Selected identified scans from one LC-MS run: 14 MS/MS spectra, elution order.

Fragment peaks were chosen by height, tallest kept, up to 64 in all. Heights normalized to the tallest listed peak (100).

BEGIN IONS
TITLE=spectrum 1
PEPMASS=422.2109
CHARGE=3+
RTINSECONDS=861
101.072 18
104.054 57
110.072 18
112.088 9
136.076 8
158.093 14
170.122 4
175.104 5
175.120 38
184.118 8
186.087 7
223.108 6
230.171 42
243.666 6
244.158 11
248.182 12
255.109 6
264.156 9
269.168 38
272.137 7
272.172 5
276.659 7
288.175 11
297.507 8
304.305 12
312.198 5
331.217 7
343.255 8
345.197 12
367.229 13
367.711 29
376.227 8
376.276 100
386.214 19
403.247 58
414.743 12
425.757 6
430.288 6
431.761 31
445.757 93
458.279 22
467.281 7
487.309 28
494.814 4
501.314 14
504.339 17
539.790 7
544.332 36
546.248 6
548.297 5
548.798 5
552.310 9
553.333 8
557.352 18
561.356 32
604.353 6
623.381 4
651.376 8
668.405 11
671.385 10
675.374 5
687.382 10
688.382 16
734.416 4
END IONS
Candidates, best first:
- (+229.16)-LSSSDC(+57.02)GGPR (0.90)
Modified residues: a TMT 6/10/11-plex tag on the N-terminus and carbamidomethylation on C6; Monoisotopic mass: 1263.6080 Da; Order taken from the database: none
Fragment matches:
  112.09 Imm-R-NH3
  158.09 y1-NH3
  175.12 y1
  230.17 intact tag
  272.17 y2
  343.26 b1
  386.21 y4
  430.29 b2
  546.25 y5
  604.35 b4

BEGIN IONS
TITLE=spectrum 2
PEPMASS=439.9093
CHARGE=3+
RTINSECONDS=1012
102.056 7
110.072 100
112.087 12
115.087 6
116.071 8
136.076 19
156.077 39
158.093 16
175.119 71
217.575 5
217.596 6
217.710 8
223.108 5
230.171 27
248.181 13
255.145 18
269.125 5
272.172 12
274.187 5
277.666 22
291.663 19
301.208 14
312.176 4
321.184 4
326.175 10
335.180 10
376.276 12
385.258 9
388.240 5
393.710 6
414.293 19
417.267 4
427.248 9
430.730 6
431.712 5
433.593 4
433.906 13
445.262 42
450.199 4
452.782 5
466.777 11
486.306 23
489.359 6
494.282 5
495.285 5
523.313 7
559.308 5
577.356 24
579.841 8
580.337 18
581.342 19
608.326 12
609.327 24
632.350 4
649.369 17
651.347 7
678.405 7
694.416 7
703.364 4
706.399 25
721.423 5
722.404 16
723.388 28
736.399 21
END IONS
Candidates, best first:
- (+229.16)-ASGHSYTLPR (0.99)
Modified residues: a TMT 6/10/11-plex tag on the N-terminus; Monoisotopic mass: 1316.7040 Da; Order taken from the database: none
Fragment matches:
  110.07 Imm-H
  112.09 Imm-R-NH3
  136.08 Imm-Y
  158.09 y1-NH3
  175.12 y1
  230.17 intact tag
  255.15 y2-NH3
  272.17 y2
  291.66 b4++
  301.21 b1
  326.18 b5-H2O++
  335.18 b5++
  385.26 y3
  388.24 b2
  417.27 a3
  427.25 b3-H2O
  433.91 parent-H2O+++
  445.26 b3
  486.31 y4
  649.37 y5
  651.35 b5-H2O
  736.40 y6

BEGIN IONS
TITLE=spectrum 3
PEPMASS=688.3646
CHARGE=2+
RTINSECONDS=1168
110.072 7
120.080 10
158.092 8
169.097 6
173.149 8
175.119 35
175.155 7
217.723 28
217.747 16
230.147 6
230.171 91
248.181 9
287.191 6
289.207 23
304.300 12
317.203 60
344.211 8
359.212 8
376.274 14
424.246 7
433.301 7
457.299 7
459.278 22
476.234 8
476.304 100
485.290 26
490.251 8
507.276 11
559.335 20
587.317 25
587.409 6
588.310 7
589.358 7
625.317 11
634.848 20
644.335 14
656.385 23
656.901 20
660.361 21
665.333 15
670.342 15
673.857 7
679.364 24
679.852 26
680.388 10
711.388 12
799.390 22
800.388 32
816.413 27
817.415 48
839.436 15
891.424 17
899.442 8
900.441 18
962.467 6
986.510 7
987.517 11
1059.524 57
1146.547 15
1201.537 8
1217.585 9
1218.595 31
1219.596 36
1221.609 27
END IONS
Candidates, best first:
- (+229.16)-SPAPEQFQSR (0.99)
Modified residues: a TMT 6/10/11-plex tag on the N-terminus; Monoisotopic mass: 1374.7095 Da; Order taken from the database: P4-E5, Q8-S9
Fragment matches:
  120.08 Imm-F
  158.09 y1-NH3
  175.12 y1
  230.17 intact tag
  289.21 a1
  317.20 b1
  457.30 a3
  485.29 b3
  665.33 y5
  679.36 parent-H2O++
  679.85 parent-NH3++
  711.39 b5
  839.44 b6
  891.42 y7
  962.47 y8
  986.51 b7
  1059.52 y9

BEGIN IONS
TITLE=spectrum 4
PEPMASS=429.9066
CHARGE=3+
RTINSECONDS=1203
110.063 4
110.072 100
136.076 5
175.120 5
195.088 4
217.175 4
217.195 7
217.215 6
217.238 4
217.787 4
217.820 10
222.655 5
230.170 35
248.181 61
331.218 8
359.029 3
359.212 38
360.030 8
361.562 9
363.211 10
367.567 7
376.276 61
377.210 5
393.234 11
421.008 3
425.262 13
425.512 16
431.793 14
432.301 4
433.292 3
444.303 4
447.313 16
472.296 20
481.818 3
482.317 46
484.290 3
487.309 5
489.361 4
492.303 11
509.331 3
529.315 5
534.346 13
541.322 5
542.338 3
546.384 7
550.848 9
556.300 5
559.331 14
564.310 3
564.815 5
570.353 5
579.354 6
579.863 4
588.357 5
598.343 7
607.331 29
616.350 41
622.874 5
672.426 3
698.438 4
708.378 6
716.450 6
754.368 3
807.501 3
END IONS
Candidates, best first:
- (+229.16)-YVDM(+15.99)SAK(+229.16) (0.99)
Modified residues: a TMT 6/10/11-plex tag on the N-terminus, oxidation on M4 and a TMT 6/10/11-plex tag on K7; Monoisotopic mass: 1286.6946 Da; Order taken from the database: none
Fragment matches:
  136.08 Imm-Y
  230.17 intact tag
  376.28 y1
  393.23 b1
  447.31 y2
  492.30 b2
  534.35 y3
  607.33 b3
  754.37 b4

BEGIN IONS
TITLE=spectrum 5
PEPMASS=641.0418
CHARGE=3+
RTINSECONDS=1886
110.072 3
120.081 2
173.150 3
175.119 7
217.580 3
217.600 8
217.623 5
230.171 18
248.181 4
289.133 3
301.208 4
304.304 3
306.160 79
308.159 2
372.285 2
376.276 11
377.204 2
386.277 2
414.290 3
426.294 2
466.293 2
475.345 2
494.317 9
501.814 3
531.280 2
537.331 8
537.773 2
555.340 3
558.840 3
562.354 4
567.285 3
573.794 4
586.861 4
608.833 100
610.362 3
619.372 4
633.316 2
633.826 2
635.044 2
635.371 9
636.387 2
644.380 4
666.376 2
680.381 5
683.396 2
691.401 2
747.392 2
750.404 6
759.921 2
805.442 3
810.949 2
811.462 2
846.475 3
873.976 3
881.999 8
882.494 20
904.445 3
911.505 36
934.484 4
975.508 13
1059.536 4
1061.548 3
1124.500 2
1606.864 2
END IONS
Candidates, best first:
- (+229.16)-AITK(+229.16)DENEWK(+229.16) (0.90)
Modified residues: a TMT 6/10/11-plex tag on the N-terminus, a TMT 6/10/11-plex tag on K4 and a TMT 6/10/11-plex tag on K10; Monoisotopic mass: 1920.0925 Da; Order taken from the database: T3-D5
Fragment matches:
  230.17 intact tag
  301.21 b1
  376.28 y1
  414.29 b2
  494.32 b5++
  558.84 b6++
  562.35 y2
  635.37 parent-NH3+++
  680.38 b8++
  691.40 y3
  805.44 y4
  810.95 y9++
  934.48 y5

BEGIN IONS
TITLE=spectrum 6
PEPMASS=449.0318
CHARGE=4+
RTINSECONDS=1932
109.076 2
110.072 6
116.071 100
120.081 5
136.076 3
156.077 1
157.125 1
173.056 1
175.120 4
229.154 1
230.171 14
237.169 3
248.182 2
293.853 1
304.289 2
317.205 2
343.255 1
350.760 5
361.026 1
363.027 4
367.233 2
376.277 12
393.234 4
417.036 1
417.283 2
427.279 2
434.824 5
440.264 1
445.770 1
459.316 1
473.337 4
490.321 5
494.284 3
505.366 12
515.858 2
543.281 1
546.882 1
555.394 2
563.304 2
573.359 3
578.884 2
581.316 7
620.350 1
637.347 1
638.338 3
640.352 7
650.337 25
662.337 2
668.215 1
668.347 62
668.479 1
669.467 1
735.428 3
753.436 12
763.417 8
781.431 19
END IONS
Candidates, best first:
- (+229.16)-IK(+229.16)PVLM(+15.99)M(+15.99)NK(+229.16) (0.90)
Modified residues: a TMT 6/10/11-plex tag on the N-terminus, a TMT 6/10/11-plex tag on K2, oxidation on M6, oxidation on M7 and a TMT 6/10/11-plex tag on K9; Monoisotopic mass: 1792.0923 Da; Order taken from the database: P3-L5
Fragment matches:
  230.17 intact tag
  343.26 b1
  350.76 b2++
  376.28 y1
  490.32 y2
  505.37 b5++
  573.36 y3-CH4SO
  578.88 b6++
  637.35 y3

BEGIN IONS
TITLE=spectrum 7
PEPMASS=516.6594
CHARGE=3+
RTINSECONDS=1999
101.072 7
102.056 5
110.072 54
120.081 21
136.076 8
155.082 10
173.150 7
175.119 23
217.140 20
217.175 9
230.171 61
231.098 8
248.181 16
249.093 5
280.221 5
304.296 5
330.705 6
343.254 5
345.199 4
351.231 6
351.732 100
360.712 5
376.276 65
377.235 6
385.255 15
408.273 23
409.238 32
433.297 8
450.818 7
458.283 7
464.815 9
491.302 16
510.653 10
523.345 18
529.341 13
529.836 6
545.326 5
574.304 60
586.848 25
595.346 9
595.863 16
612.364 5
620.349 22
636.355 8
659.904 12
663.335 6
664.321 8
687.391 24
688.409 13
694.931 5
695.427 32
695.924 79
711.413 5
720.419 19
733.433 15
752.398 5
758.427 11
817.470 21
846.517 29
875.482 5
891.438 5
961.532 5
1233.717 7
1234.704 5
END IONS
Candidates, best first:
- (+229.16)-K(+229.16)DLLEDK(+229.16) (0.95)
Modified residues: a TMT 6/10/11-plex tag on the N-terminus, a TMT 6/10/11-plex tag on K1 and a TMT 6/10/11-plex tag on K7; Monoisotopic mass: 1546.9539 Da; Order taken from the database: none
Fragment matches:
  102.06 Imm-E
  230.17 intact tag
  351.73 b2++
  376.28 y1
  408.27 b3++
  464.82 b4++
  491.30 y2
  510.65 parent-H2O+++
  529.34 b5++
  586.85 b6++
  620.35 y3
  733.43 y4
  846.52 y5
  961.53 y6
Likely interfering peptide: (+229.16)-AASDIAM(+15.99)TELPPTHPIR (4+, m/z 517.03): y1 175.12, y3 385.26, b4 574.30, b5 687.39, y6 720.42, b6 758.43, y7 817.47

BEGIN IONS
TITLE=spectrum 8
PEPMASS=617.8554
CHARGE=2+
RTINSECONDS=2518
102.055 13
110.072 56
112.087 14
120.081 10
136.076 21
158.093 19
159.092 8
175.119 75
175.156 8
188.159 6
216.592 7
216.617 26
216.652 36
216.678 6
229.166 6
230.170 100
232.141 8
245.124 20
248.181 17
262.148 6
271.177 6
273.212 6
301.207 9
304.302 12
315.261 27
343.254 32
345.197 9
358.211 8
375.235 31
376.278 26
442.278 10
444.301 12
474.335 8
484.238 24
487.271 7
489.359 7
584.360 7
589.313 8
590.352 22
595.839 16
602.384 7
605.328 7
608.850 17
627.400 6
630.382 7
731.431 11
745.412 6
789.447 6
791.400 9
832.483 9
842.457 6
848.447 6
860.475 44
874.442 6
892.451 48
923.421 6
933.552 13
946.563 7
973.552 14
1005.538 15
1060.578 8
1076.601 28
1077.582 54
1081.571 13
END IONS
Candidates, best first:
- (+229.16)-ITWTELSR (0.99)
Modified residues: a TMT 6/10/11-plex tag on the N-terminus; Monoisotopic mass: 1233.6920 Da; Order taken from the database: none
Fragment matches:
  102.06 Imm-E
  112.09 Imm-R-NH3
  158.09 y1-NH3
  159.09 Imm-W
  175.12 y1
  230.17 intact tag
  245.12 y2-NH3
  262.15 y2
  315.26 a1
  343.25 b1
  358.21 y3-NH3
  375.24 y3
  444.30 b2
  602.38 a3
  605.33 y5
  608.85 parent-H2O++
  630.38 b3
  731.43 b4
  791.40 y6
  842.46 b5-H2O
  860.48 b5
  874.44 y7-H2O
  892.45 y7
  973.55 b6
  1060.58 b7

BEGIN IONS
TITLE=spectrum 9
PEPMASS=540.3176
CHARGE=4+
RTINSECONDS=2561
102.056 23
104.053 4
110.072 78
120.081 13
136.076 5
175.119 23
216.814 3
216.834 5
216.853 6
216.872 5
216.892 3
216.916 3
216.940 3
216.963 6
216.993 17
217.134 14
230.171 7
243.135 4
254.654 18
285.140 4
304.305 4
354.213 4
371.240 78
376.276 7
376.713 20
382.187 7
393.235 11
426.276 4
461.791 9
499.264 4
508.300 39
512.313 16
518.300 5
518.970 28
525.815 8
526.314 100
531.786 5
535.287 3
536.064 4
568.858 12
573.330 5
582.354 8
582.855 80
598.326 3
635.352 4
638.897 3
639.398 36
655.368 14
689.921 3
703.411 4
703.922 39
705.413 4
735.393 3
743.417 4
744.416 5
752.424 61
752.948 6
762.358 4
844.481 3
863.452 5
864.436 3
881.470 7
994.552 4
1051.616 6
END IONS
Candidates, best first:
- (+229.16)-K(+229.16)TYAEILEPFHPVR (0.99)
Modified residues: a TMT 6/10/11-plex tag on the N-terminus and a TMT 6/10/11-plex tag on K1; Monoisotopic mass: 2157.2352 Da; Order taken from the database: K1-Y3, P12-V13
Fragment matches:
  102.06 Imm-E
  110.07 Imm-H
  120.08 Imm-F
  136.08 Imm-Y
  175.12 y1
  230.17 intact tag
  243.14 int EI
  254.65 y4++
  354.21 y3-NH3
  371.24 y3
  376.71 y6++
  382.19 int PFH
  426.28 b3++
  461.79 b4++
  508.30 y4
  526.31 b5++
  536.06 parent-NH3++++
  582.86 b6++
  639.40 b7++
  655.37 y5
  703.92 b8++
  735.39 y6-NH3
  752.42 y6
  863.45 y7-H2O
  864.44 y7-NH3
  881.47 y7
  994.55 y8
  1051.62 b5

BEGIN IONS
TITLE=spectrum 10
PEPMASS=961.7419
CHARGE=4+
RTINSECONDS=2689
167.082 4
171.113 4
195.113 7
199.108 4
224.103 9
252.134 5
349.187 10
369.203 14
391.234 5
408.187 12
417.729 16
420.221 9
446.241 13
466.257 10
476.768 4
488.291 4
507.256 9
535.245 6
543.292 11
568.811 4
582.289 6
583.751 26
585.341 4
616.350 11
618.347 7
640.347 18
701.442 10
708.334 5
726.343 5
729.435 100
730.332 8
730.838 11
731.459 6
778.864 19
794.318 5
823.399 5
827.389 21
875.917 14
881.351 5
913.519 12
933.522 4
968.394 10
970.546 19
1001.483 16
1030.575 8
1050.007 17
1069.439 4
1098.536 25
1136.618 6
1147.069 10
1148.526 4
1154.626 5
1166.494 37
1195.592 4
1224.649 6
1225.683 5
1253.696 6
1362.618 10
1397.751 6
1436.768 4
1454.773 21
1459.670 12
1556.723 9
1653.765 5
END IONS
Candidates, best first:
- (+229.16)-ELSGLPSGPSVGSGPPPPPPGPPPPPVPTSSGSDDSASR (0.98)
Modified residues: a TMT 6/10/11-plex tag on the N-terminus; Monoisotopic mass: 3842.9166 Da; Order taken from the database: E1-G4, P6-S7, P9-S10, G12-S13, P19-G21, P26-V27, S30-D34, S36-R39
Fragment matches:
  171.11 int GL
  195.11 int PP
  199.11 int PT
  252.13 int GPP
  349.19 int GPPP
  391.23 int PPPV
  420.22 y4
  446.24 int PPPPG
  488.29 int PPPPV
  535.25 y5
  543.29 int PPPPPG
  583.75 y12++
  585.34 int PPPPPV
  616.35 b4
  701.44 a5
  729.44 b5
  730.33 y15++
  730.84 y15++ 13C
  778.86 y16++
  827.39 y17++
  875.92 y18++
  913.52 b7
  968.39 y10
  970.55 b8
  1001.48 y21++
  1050.01 y22++
  1069.44 y11
  1098.54 y23++
  1136.62 b10-H2O
  1147.07 y24++
  1154.63 b10
  1166.49 y12
  1195.59 y25++
  1253.70 b11
  1362.62 y14
  1397.75 b13
  1436.77 b14-H2O
  1454.77 b14
  1459.67 y15
  1556.72 y16
  1653.77 y17

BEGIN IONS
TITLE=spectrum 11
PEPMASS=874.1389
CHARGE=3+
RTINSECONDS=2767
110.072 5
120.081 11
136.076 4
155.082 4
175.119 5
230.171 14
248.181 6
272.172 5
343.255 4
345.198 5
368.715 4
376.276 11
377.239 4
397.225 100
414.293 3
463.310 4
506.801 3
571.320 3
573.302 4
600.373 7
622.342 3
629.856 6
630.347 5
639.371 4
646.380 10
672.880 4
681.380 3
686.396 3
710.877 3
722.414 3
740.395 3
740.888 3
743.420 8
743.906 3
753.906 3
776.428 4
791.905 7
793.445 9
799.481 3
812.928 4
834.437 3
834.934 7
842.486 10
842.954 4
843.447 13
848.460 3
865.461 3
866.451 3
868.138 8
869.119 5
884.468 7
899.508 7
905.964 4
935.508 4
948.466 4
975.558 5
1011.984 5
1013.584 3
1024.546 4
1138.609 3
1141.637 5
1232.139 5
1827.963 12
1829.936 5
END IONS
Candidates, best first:
- (+229.16)-DVEGIVGLEQVSSLGDGPPGGRPR (0.90)
Modified residues: a TMT 6/10/11-plex tag on the N-terminus; Monoisotopic mass: 2619.3819 Da; Order taken from the database: V2-E3, G4-I5, L8-E9, Q10-D16, P19-R22
Fragment matches:
  155.08 int GP
  175.12 y1
  230.17 intact tag
  272.17 y2
  345.20 b1
  368.72 y7++
  397.23 y8++
  573.30 b3
  622.34 y6-NH3
  639.37 y6
  740.40 y15++
  743.42 b5
  776.43 y8-NH3
  793.45 y8
  842.49 b6
  868.14 parent-H2O+++
  899.51 b7
  948.47 y10-NH3
  1024.55 y21++
  1138.61 y23++
  1141.64 b9
  1827.96 b16

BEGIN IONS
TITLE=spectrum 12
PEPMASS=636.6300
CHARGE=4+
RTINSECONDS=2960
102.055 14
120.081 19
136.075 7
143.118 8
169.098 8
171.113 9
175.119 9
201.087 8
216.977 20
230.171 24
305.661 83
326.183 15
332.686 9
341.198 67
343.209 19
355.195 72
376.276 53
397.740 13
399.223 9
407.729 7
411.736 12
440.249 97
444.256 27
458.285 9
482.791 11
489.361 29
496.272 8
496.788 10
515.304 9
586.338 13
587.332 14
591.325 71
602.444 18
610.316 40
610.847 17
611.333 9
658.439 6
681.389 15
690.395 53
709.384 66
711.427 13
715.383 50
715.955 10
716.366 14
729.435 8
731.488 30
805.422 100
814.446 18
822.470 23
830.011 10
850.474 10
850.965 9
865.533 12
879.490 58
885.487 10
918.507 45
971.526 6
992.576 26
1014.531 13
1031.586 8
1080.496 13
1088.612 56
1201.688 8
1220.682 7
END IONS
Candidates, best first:
- (+229.16)-LDQEVAEVDK(+229.16)NIELLK(+229.16) (0.99)
Modified residues: a TMT 6/10/11-plex tag on the N-terminus, a TMT 6/10/11-plex tag on K10 and a TMT 6/10/11-plex tag on K16; Monoisotopic mass: 2542.4827 Da; Order taken from the database: L1-D2, K10-N11
Fragment matches:
  102.06 Imm-E
  230.17 intact tag
  376.28 y1
  458.29 b2
  489.36 y2
  586.34 b3
  602.44 y3
  658.44 y7++
  715.38 b4
  715.96 y8++
  731.49 y4
  814.45 b5
  830.01 y10++
  850.47 b11++
  865.53 y11++
  885.49 b6
  971.53 b13++
  1014.53 b7

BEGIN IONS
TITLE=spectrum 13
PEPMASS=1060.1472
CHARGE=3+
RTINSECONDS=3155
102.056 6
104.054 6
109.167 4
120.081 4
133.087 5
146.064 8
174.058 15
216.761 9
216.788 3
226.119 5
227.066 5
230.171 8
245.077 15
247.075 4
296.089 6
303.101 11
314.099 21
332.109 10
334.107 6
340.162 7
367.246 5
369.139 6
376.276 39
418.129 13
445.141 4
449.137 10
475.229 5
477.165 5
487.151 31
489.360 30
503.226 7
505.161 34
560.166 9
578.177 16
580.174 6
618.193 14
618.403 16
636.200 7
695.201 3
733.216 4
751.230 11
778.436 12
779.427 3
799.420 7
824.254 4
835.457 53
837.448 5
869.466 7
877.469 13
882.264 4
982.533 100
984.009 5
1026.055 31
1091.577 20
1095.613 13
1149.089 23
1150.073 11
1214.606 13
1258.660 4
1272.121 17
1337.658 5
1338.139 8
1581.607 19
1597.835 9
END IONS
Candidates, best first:
- (+42.01)-MEDSMDMDMSPLRPQNYLFGC(+57.02)ELK(+229.16) (0.99)
Modified residues: acetylation on the N-terminus, carbamidomethylation on C21 and a TMT 6/10/11-plex tag on K24; Monoisotopic mass: 3177.4152 Da; Order taken from the database: S10-L12, P14-Y17
Fragment matches:
  102.06 Imm-E
  104.05 Imm-M
  120.08 Imm-F
  146.06 a1
  174.06 b1
  226.12 int PQ
  227.07 int ED-H2O
  230.17 intact tag
  245.08 int ED
  247.08 int MD
  303.10 b2
  314.10 int EDS-H2O
  332.11 int EDS
  334.11 int DSM
  340.16 int PQN
  367.25 int PLR
  376.28 y1
  418.13 b3
  449.14 int DSMD
  477.17 a4
  487.15 b4-H2O
  489.36 y2
  503.23 int PQNY
  505.16 b4
  618.19 b5-H2O
  618.40 y3
  636.20 b5
  733.22 b6-H2O
  751.23 b6
  778.44 y4
  799.42 y11++
  835.46 y5
  877.47 y12++
  882.26 b7
  982.53 y6
  1026.06 y15++
  1091.58 y16++
  1095.61 y7
  1149.09 y17++
  1214.61 y18++
  1272.12 y19++
  1581.61 b13
  1597.84 y11

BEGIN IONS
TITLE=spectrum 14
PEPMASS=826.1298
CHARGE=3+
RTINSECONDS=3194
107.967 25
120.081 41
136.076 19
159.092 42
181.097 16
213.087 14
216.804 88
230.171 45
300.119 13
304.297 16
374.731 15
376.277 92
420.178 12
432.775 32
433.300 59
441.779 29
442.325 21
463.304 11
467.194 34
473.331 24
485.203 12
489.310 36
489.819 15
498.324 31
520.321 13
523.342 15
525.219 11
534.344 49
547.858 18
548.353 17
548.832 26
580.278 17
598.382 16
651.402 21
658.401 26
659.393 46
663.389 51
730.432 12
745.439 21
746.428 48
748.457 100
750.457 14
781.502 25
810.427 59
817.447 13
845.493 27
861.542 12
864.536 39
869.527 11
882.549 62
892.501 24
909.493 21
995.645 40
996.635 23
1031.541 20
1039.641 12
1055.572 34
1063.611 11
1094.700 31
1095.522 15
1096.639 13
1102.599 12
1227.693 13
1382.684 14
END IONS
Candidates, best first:
- (+229.16)-VLPLETLVTDAGEVM(+15.99)ETGK(+229.16) (0.99)
Modified residues: a TMT 6/10/11-plex tag on the N-terminus, oxidation on M15 and a TMT 6/10/11-plex tag on K19; Monoisotopic mass: 2475.3548 Da; Order taken from the database: V1-L2, P3-E5, T9-E13
Fragment matches:
  230.17 intact tag
  376.28 y1
  433.30 y2
  442.33 b2
  534.34 y3
  663.39 y4
  746.43 y5-CH4SO
  781.50 b5
  810.43 y5
  845.49 y6-CH4SO
  864.54 b6-H2O
  882.55 b6
  909.49 y6
  995.65 b7
  1094.70 b8
  1102.60 y9-CH4SO
  1382.68 y11
Likely interfering peptide: (+229.16)-IIGLDQVAGMSETALPGAFK(+229.16) (3+, m/z 826.14): y2 523.34, y4 651.40, y5 748.46, y6 861.54, b6 869.53, b8 1039.64, b10 1227.69

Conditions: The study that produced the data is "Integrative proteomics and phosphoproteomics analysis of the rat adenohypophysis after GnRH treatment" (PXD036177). The analysed material came from Rattus norvegicus. Experimental condition: material: adenohypophysis; multiplexed conditions: negative control and GnRH (gonadorelin) treated. Digestion of the proteins employed trypsin. Spectra were acquired by HCD fragmentation; the instrument was Q Exactive HF.